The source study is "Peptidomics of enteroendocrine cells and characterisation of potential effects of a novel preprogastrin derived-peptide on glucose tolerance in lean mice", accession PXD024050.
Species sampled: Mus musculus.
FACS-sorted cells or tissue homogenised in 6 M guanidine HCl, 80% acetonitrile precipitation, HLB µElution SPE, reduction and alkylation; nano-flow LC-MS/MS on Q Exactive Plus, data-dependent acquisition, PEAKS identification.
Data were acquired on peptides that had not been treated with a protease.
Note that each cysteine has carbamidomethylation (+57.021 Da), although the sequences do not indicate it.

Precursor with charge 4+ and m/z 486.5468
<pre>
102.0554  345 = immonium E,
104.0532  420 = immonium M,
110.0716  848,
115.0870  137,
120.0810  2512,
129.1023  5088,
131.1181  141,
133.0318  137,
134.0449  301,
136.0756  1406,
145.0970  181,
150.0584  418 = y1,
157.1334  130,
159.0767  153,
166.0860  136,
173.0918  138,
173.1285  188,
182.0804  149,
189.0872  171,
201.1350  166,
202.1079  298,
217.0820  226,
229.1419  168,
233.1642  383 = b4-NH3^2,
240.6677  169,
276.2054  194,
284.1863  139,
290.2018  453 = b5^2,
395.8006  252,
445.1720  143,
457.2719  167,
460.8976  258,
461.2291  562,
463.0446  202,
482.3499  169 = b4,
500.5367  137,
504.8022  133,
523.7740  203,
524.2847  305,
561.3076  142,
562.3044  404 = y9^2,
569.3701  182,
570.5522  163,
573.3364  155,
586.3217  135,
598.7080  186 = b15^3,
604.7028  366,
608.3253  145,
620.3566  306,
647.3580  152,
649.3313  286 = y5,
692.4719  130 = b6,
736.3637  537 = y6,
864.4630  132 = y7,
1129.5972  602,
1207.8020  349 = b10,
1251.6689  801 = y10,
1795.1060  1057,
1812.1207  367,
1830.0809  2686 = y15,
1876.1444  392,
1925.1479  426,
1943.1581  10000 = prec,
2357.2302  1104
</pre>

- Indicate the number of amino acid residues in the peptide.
  The peptide is 16 residues long.

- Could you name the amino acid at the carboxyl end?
  M, methionine.

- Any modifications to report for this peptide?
  Modifications to report: none.

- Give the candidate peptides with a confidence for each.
  LIRVPLKKMKSIRETM
Confidence in the match: 0.99

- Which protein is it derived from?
  Gastricsin (Pgc, Q9D7R7), residues 18 to 33.

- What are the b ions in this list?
  b4, b5, b6, b10 and b15.